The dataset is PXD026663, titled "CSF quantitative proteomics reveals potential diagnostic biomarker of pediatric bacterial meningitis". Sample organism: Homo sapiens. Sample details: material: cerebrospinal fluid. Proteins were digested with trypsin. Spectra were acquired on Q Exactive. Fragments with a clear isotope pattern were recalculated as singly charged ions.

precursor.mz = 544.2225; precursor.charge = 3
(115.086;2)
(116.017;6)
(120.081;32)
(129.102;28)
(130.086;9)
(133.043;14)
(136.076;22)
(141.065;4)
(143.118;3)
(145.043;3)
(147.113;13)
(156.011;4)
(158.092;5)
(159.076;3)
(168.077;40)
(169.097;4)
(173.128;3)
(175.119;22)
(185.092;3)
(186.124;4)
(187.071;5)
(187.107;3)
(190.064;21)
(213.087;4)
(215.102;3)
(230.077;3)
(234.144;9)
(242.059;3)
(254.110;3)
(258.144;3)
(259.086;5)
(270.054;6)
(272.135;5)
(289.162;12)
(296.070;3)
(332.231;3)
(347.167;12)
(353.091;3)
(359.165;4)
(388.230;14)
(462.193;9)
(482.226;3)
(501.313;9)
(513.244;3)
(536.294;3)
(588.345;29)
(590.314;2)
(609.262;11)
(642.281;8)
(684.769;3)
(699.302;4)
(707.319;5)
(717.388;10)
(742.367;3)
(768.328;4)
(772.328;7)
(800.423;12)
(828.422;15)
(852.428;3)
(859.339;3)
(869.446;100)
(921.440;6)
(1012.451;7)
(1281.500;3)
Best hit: SRDPGEGC[+57.0215]YFDGDR, 0.99
Chemical formula: C66H95N21O26S
Calculated monoisotopic mass: 1629.6478 Da
Error: -1.3 ppm
Share of listed intensity explained: 26%
Bonds covered: 9 of 13
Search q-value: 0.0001
Organism: Homo sapiens
Residues the ladder does not order: S1-D3, P4-G5, G12-D13
Peaks accounted for:
  120.081 immonium F
  133.043 immonium C(cam)
  136.076 immonium Y
  158.092 y1-NH3
  175.119 y1
  272.135 y2-H2O
  347.167 y3
  359.165 b3
  462.193 y4
  513.244 b5
  609.262 y5
  642.281 b6
  699.302 b7
  772.328 y6
  859.339 b8